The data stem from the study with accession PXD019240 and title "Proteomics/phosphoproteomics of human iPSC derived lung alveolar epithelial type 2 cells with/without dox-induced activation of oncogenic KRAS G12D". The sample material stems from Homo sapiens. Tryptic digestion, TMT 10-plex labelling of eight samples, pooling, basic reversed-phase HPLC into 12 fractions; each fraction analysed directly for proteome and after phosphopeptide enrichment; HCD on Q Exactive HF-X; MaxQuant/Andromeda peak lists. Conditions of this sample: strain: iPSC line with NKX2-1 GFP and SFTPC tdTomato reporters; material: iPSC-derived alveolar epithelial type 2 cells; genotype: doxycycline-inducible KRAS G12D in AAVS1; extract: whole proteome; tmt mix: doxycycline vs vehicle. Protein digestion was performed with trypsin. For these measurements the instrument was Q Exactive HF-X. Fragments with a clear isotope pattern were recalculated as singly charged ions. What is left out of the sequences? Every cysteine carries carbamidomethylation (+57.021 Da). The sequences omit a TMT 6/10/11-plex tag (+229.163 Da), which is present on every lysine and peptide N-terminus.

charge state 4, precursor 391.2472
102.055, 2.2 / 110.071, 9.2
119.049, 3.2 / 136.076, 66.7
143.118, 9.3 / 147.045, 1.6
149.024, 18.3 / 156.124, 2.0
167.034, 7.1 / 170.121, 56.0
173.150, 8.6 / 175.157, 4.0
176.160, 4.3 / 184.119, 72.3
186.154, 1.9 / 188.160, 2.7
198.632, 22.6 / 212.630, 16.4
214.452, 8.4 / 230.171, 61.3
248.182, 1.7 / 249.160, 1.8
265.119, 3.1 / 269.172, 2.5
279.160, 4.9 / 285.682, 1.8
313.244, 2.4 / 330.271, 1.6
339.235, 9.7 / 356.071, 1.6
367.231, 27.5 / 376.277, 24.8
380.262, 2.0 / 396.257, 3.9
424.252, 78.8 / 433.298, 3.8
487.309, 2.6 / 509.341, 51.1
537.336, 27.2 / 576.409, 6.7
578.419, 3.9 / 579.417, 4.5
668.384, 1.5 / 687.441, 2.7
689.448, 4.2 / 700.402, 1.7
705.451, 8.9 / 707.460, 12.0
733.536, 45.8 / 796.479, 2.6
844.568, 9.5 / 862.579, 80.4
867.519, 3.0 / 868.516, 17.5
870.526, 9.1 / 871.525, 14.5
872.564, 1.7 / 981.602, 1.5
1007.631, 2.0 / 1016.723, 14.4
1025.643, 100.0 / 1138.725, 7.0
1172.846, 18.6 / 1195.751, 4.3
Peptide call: HGLYEKK
ID confidence: firm
Calculated mass: 1560.9596 Da
Precursor neutral mass: 1560.960 Da
Residues whose order the peaks leave open: none
Interpreted peaks:
102.055, 2.2 = E immonium / 110.071, 9.2 = H immonium
119.049, 3.2 = unknown / 136.076, 66.7 = Y immonium
143.118, 9.3 = unknown / 147.045, 1.6 = unknown
149.024, 18.3 = unknown / 156.124, 2.0 = unknown
167.034, 7.1 = unknown / 170.121, 56.0 = unknown
173.150, 8.6 = unknown / 175.157, 4.0 = unknown
176.160, 4.3 = unknown / 184.119, 72.3 = b1(2+)
186.154, 1.9 = unknown / 188.160, 2.7 = unknown
198.632, 22.6 = unknown / 212.630, 16.4 = b2(2+)
214.452, 8.4 = unknown / 230.171, 61.3 = tag ion
248.182, 1.7 = unknown / 249.160, 1.8 = unknown
265.119, 3.1 = unknown / 269.172, 2.5 = b3(2+)
279.160, 4.9 = unknown / 285.682, 1.8 = unknown
313.244, 2.4 = unknown / 330.271, 1.6 = unknown
339.235, 9.7 = a1 / 356.071, 1.6 = unknown
367.231, 27.5 = b1 / 376.277, 24.8 = y1
380.262, 2.0 = unknown / 396.257, 3.9 = a2
424.252, 78.8 = b2 / 433.298, 3.8 = unknown
487.309, 2.6 = EK internal / 509.341, 51.1 = a3
537.336, 27.2 = b3 / 576.409, 6.7 = unknown
578.419, 3.9 = unknown / 579.417, 4.5 = unknown
668.384, 1.5 = unknown / 687.441, 2.7 = unknown
689.448, 4.2 = unknown / 700.402, 1.7 = b4
705.451, 8.9 = unknown / 707.460, 12.0 = unknown
733.536, 45.8 = y2 / 796.479, 2.6 = unknown
844.568, 9.5 = y3-H2O / 862.579, 80.4 = y3
867.519, 3.0 = unknown / 868.516, 17.5 = unknown
870.526, 9.1 = unknown / 871.525, 14.5 = unknown
872.564, 1.7 = unknown / 981.602, 1.5 = unknown
1007.631, 2.0 = y4-H2O / 1016.723, 14.4 = unknown
1025.643, 100.0 = y4 / 1138.725, 7.0 = y5
1172.846, 18.6 = unknown / 1195.751, 4.3 = y6